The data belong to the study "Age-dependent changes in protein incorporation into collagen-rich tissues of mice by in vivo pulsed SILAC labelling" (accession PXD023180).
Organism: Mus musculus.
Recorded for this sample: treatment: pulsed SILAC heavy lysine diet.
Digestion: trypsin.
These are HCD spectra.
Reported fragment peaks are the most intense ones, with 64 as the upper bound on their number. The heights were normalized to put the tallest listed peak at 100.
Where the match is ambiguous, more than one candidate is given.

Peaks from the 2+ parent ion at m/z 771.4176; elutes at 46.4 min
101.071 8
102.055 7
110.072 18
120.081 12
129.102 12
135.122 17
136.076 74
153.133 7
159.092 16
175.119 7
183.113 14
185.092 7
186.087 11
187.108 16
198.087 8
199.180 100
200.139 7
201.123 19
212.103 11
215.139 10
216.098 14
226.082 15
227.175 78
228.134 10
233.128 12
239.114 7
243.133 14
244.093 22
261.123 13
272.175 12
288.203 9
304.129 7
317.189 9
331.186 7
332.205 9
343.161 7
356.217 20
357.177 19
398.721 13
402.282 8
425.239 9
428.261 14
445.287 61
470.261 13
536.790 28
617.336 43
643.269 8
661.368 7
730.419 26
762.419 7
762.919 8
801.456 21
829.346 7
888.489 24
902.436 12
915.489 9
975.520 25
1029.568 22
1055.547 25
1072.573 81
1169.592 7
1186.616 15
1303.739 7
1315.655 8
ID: LLENPSSALGDIR[Deamidated]R (90%)
Modifications: citrullination on R13 | Elemental formula: C65H112N20O23 | Monoisotopic mass: 1540.8209 Da | Precursor error: -0.2 ppm | Cleavages seen: 11 of 13 | From protein: Cartilage intermediate layer protein 2 (Cilp2, D3Z7H8) | Protein's organism: Mus musculus | Neutral mass: 1540.821 Da | Residues whose order the peaks leave open: G10-D11
Ion assignments: y1 175.12, y2 332.21, y3 445.29, y5 617.34, y6 730.42, y7 801.46, y8 888.49, y9 975.52, y10 1072.57, y10++ 536.79, y11 1186.62, y12 1315.66, b2 227.18, b3 356.22, b4 470.26, y3-NH3 428.26, y10-NH3 1055.55, y11-NH3 1169.59, a2 199.18, int PS 185.09, int NP 212.10, int LE-CO 215.14, int EN-CO 216.10, int EN-H2O 226.08, int LE 243.13, int EN 244.09, int PSSA 343.16, int LEN 357.18, immonium E 102.06